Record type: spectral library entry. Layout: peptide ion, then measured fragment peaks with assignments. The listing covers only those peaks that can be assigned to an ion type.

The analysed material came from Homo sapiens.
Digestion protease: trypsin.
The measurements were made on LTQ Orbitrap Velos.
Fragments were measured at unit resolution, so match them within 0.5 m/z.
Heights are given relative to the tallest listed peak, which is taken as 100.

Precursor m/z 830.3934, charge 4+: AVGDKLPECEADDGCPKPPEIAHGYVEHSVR
498.19,8 (y4)
542.17,11 (y9++)
584.26,21 (b6)
585.22,6 (b6 isotope)
627.23,5 (y5)
653.48,22 (a7 or y18-H2O+++)
659.38,16 (y18+++)
697.77,16 (y19+++)
726.29,8 (y6)
796.02,30 (y14++)
810.58,12 (b8)
865.06,10 (b17++)
889.46,8 (y7)
908.32,17 (y16++)
912.81,100 (y25+++)
941.13,8 (b27+++)
946.31,16 (y8)
947.37,9 (y8 isotope)
950.24,42 (y26+++)
992.95,8 (y27+++)
1050.39,13 (y29+++)
1343.40,8 (b13)
1344.35,6 (b13 isotope)
1503.44,5 (b15)
P(correct): 99%